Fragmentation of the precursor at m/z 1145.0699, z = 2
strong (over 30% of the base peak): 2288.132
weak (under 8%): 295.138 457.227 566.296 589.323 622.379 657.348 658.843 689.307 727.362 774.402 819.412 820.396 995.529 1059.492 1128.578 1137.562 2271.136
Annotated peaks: {"b4": 457.23, "y5": 566.30, "b6": 657.35, "b7": 820.40}
Call: EIVDISYPGDIVGLHDTGNFK
Match probability: 60%

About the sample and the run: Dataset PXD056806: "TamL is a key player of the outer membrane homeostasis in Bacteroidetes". Sampled organism(s): Flavobacterium johnsoniae. Sample details: medium: CYE medium. Digestion of the proteins employed trypsin. The data come from timsTOF Pro.